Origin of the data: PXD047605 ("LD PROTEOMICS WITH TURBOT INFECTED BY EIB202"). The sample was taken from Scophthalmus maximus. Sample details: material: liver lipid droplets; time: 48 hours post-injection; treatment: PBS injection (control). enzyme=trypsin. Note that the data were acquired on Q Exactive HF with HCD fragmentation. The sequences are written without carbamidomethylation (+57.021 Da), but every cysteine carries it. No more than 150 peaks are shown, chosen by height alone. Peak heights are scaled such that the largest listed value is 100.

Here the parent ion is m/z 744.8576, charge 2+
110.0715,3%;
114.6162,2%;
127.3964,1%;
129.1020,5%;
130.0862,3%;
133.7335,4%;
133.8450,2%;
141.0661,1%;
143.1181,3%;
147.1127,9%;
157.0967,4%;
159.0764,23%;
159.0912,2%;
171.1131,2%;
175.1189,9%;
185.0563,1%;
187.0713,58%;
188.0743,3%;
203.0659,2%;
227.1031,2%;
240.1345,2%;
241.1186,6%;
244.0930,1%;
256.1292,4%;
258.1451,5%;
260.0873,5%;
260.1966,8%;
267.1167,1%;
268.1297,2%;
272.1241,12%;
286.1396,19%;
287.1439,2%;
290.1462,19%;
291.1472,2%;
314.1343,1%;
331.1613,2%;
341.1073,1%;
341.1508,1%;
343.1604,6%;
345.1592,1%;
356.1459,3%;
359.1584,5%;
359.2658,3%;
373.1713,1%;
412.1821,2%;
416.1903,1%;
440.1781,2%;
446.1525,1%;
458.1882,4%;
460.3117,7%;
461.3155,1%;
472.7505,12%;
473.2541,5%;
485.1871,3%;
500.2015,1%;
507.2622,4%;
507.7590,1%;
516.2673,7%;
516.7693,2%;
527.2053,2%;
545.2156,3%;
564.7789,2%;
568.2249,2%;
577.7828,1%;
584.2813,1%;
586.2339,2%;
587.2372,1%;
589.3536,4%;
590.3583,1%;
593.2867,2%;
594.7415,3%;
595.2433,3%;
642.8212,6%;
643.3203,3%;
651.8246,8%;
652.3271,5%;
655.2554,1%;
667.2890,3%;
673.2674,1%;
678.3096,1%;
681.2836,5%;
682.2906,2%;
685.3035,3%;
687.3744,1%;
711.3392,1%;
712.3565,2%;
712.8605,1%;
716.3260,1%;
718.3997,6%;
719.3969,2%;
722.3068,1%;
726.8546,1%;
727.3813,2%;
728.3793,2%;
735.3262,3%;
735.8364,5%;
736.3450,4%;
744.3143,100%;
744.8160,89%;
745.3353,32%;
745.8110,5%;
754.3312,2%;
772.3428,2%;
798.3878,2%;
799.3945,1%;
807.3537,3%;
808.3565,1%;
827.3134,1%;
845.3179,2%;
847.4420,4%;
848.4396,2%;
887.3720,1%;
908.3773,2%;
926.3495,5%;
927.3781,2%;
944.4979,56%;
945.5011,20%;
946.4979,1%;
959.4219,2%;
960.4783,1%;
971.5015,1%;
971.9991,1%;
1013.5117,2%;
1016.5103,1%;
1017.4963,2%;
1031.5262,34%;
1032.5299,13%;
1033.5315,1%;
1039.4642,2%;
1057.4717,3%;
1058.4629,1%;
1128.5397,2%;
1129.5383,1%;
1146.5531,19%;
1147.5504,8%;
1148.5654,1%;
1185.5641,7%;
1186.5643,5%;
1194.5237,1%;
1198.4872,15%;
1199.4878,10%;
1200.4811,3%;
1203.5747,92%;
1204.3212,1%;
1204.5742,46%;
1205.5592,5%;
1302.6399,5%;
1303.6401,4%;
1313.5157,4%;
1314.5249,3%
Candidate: DAVGDSPEEETVLK
Est. probability: 0.99
Modified residues: none; Formula: C62H101N15O27; Calculated mass: 1487.6991 Da; Precursor error: +1.0 ppm; Cleavages seen: 12 of 13; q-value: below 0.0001; Measured neutral mass: 1487.701 Da
Annotated peaks:
129.10	y1-H2O
130.09	y1-NH3
143.12	internal-AV-CO
147.11	y1
157.10	internal-VG
159.08	a2
171.11	internal-AV
185.06	internal-DS-H2O
187.07	b2
188.07	b2 13C
203.07	internal-DS
227.10	internal-PE
258.15	a3
260.09	internal-GDS
260.20	y2
268.13	b3-H2O
272.12	internal-VGD
286.14	b3
287.14	b3 13C
314.13	internal-SPE
343.16	b4
356.15	internal-PEE
359.16	internal-VGDS
359.27	y3
440.18	b5-H2O
458.19	b5
460.31	y4
461.32	y4 13C
472.75	y8++
473.25	y8++ 13C
485.19	internal-PEEE
507.26	y9-H2O++
507.76	y9-H2O++ 13C
516.27	y9++
516.77	y9++ 13C
527.21	b6-H2O
545.22	b6
564.78	y10-H2O++
586.23	internal-PEEET
587.24	internal-PEEET 13C
589.35	y5
590.36	y5 13C
593.29	y11-H2O++
642.82	y12-H2O++
643.32	y12-H2O++ 13C
651.82	y12++
652.33	y12++ 13C
685.30	internal-PEEETV
718.40	y6
719.40	y6 13C
847.44	y7
848.44	y7 13C
944.50	y8
945.50	y8 13C
946.50	y8 13C2
1013.51	y9-H2O
1031.53	y9
1032.53	y9 13C
1033.53	y9 13C2
1128.54	y10-H2O
1129.54	y10-H2O 13C
1146.55	y10
1147.55	y10 13C
1185.56	y11-H2O
1186.56	y11-H2O 13C
1203.57	y11
1204.57	y11 13C
1302.64	y12
1303.64	y12 13C